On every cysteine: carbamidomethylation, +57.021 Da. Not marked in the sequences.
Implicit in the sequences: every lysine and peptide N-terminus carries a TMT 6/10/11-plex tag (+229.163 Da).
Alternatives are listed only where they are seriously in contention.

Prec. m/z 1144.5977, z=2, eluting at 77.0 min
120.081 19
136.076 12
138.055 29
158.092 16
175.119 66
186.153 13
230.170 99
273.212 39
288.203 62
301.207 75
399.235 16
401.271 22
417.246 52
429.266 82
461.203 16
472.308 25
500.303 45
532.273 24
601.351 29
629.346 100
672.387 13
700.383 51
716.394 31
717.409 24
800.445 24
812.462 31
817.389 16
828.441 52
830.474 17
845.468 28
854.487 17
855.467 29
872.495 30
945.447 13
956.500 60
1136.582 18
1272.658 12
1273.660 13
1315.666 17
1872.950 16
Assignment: AQAEAQQPTFDALRDELR (0.99)
Modified residues: only the fixed ones; Molecular formula: C95[13C]4H159N28[15N]O33; Calculated mass: 2287.1760 Da; Error: +2.1 ppm; Matched intensity: 81%; Protein: Plectin (PLEC, Q15149); Location: 1274-1291; Measured neutral mass: 2287.181 Da
Assigned peaks: 120.081 imm. F | 158.092 y1-NH3 | 175.119 y1 | 230.170 cleaved tag | 273.212 a1 | 288.203 y2 | 301.207 b1 | 399.235 y3-H2O | 401.271 a2 | 417.246 y3 | 429.266 b2 | 461.203 internal PTFD | 472.308 a3 | 500.303 b3 | 532.273 y4 | 601.351 a4 | 629.346 b4 | 672.387 a5 | 700.383 b5 | 800.445 a6 | 828.441 b6 | 854.487 y7-H2O | 855.467 y7-NH3 | 872.495 y7 | 956.500 b7 | 1136.582 b9-H2O | 1315.666 y11-NH3

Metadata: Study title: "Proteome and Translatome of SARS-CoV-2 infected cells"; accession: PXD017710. The biological source of the sample is Homo sapiens. Sample details: run type: fraction series; material: cells; fraction: 2. Digested with trypsin. Run on Q Exactive HF, fragmented with HCD.